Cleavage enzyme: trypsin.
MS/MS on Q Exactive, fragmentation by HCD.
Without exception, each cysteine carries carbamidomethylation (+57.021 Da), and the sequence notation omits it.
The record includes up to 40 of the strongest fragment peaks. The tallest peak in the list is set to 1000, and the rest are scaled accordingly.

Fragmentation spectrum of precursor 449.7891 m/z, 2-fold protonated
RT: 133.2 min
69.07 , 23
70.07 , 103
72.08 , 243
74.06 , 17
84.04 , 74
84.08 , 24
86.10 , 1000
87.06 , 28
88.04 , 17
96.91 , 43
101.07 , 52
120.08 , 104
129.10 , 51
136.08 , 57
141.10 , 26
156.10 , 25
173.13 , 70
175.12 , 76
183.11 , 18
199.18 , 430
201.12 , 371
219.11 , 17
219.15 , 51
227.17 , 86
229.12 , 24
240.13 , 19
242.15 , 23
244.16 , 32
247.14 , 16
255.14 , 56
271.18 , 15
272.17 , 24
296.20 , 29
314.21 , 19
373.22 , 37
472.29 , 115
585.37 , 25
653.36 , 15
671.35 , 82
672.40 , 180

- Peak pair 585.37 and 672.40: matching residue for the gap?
  The spacing comes out at 87.03. That corresponds to serine (S), residue mass 87.03.

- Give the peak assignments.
  m/z 175.12: y1
m/z 272.17: y2
m/z 472.29: y4
m/z 585.37: y5
m/z 672.40: y6
m/z 227.17: b2
m/z 314.21: b3
m/z 255.14: y2-NH3
m/z 296.20: b3-H2O
m/z 199.18: a2
m/z 173.13: int. IS-CO
m/z 183.11: int. IS-H2O
m/z 201.12: int. IS
m/z 70.07: imm P
m/z 86.10: imm L/I

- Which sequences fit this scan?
  LISISLPR
Conf.: 99%

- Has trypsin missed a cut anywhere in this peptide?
  No missed sites.

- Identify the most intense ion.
  Ion imm L/I is the peak at m/z 86.10: the immonium ion of leucine or isoleucine.